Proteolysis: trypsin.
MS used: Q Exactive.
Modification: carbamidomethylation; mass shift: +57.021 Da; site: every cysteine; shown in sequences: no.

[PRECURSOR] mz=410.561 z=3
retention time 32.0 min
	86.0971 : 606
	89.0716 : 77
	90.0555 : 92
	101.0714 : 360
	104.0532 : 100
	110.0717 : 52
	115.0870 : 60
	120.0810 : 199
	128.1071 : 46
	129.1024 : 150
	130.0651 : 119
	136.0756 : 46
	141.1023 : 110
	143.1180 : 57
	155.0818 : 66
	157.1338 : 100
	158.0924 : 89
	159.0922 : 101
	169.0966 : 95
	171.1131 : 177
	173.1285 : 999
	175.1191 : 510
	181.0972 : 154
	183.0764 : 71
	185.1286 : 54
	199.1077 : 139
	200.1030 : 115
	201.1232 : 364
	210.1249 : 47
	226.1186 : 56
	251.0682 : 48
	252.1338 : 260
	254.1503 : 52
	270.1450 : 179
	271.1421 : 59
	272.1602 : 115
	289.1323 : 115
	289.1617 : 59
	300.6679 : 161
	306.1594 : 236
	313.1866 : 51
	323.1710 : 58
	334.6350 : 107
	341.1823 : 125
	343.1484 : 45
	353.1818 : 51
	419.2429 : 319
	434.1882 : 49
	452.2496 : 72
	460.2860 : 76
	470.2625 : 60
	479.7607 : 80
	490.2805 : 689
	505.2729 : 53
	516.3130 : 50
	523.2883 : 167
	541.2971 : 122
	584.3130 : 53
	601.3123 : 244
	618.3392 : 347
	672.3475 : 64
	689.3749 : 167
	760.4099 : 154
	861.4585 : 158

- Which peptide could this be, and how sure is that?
  TVAPTAAQALMR
ID confidence: 0.99
Other candidates: none close

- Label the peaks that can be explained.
  - 173.13: a2
- 490.28: y4
- 86.10: Imm-L/I
- 175.12: y1
- 201.12: b2
- 101.07: Imm-Q
- 618.34: y5
- 419.24: y3
- 252.13: internal APT-H2O
- 601.31: y5-NH3
- 306.16: y2
- 270.15: internal APT
- 171.11: internal VA
- 523.29: b6-H2O
- 689.37: y6
- 861.46: y8
- 181.10: internal PT-H2O
- 760.41: y7
- 199.11: internal PT
- 341.18: internal APTA
- 541.30: b6
- 289.13: y2-NH3
- 200.10: internal AQ
- 272.16: b3
- 141.10: internal AP-CO
- 104.05: Imm-M
- 157.13: internal AL-CO
- 169.10: internal AP
- 158.09: y1-NH3
- 479.76: y9++
- 452.25: b5-H2O
- 672.35: y6-NH3
- 470.26: b5
- 271.14: internal AAQ
- 143.12: internal VA-CO
- 185.13: internal AL
- 254.15: b3-H2O
- 313.19: internal QAL
- 210.12: y3++

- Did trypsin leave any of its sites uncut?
  Missed sites: 0.

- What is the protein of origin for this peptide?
  Lipoprotein (MXAN_7039, Q1CWS1), residues 448 to 459.

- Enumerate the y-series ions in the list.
  y1, y2, y3, y4, y5, y6, y7, y8 and y9.